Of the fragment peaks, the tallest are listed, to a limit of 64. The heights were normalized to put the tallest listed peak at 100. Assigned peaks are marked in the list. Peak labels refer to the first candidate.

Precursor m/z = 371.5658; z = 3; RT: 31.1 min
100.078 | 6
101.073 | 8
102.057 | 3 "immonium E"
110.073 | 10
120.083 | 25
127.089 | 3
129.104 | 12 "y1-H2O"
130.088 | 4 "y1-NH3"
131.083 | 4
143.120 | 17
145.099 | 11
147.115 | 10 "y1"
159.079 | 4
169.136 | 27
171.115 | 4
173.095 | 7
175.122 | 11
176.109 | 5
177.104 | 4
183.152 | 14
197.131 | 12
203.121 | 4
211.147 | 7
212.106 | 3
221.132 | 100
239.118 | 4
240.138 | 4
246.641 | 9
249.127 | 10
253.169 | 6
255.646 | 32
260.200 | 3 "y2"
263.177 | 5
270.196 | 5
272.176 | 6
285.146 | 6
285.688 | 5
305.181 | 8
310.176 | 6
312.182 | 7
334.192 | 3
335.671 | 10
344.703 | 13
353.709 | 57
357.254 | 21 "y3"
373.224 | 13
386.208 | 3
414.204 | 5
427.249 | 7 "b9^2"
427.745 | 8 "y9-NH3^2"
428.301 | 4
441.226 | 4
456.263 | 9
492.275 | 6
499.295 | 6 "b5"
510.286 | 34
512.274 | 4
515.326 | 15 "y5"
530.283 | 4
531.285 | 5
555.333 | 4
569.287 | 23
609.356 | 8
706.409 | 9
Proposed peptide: LKEGAVSAPIK
How sure: very likely, 90%
PTMs: none; Chemical formula: C50H89N13O15; Precursor mass error: +13.9 ppm; Explained intensity: 13%; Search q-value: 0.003; Protein: peptidylprolyl isomerase (BTBSAS_90081, A0A1D2KYS8); Position in protein: 219-229; Organism: Brochothrix thermosphacta; Precursor neutral mass: 1111.676 Da; Stretches of unproven order: L1-A5, S7-A8

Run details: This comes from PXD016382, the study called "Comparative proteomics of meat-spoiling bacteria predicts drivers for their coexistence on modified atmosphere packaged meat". Sample details: material: bacterial cells; medium: meat simulation medium; time: exponential growth phase. Cleavage enzyme: trypsin. Instrument = Q Exactive HF-X; fragmentation = HCD.